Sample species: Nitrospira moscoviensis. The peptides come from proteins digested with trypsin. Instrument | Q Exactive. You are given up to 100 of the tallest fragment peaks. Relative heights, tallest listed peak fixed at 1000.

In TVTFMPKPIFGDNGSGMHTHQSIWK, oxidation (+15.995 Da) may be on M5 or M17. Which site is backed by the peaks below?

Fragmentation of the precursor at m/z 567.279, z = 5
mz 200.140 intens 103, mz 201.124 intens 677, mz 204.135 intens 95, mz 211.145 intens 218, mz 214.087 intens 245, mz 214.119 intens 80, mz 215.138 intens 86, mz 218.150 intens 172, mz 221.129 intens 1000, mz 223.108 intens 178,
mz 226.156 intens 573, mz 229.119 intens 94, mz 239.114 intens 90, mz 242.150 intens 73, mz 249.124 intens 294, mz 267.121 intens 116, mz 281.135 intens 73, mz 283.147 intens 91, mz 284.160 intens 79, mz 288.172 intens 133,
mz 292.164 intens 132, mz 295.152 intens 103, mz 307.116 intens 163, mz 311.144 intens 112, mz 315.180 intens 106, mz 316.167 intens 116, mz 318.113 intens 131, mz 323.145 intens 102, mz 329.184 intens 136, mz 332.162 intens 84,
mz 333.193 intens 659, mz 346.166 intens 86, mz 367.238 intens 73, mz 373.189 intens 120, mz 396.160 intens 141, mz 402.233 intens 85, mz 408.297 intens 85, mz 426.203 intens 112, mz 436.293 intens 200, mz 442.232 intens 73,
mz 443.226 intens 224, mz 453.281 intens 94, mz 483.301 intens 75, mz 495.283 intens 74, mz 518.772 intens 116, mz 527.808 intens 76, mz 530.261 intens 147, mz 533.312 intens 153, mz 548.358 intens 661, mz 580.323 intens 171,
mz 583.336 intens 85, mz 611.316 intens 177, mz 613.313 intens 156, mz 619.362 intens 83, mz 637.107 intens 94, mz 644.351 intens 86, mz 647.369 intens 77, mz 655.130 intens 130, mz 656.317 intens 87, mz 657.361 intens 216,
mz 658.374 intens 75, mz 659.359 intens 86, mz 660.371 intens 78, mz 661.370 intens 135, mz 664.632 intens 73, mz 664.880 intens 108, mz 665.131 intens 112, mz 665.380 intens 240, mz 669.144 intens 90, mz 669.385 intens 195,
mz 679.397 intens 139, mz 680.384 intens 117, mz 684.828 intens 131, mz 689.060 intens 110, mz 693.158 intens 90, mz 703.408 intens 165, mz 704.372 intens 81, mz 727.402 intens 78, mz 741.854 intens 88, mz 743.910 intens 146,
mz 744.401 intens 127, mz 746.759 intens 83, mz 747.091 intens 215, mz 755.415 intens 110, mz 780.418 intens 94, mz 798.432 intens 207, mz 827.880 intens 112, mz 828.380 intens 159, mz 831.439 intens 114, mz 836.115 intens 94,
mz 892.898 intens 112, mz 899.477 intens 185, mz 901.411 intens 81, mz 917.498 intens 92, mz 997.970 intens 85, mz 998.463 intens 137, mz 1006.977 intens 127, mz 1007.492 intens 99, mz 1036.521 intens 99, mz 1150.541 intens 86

M5 accounts for y12²⁺ at 684.828, y13²⁺ at 741.854 and y15²⁺ at 827.880, which M17 cannot do. The answer is M5, corresponding to TVTFM[Oxidation]PKPIFGDNGSGMHTHQSIWK.

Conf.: 99%
Matched peaks:
201.124	b2
284.160	b3-H2O
315.180	y2-H2O
316.167	y2-NH3
329.184	internal QSI
333.193	y2
373.189	internal M[Oxidation]PK
396.160	internal TFM[Oxidation]
436.293	internal PKPI
518.772	y8²⁺
530.261	internal PIFGD
533.312	y4
644.351	y5-NH3
656.317	y11²⁺
661.370	y5
684.828	y12²⁺
741.854	y13²⁺
780.418	y6-H2O
798.432	y6
827.880	y15²⁺
828.380	y15²⁺ isotope
892.898	y16-NH3²⁺
899.477	y7
901.411	y16²⁺
997.970	y18-NH3²⁺
1036.521	y8
1150.541	b21²⁺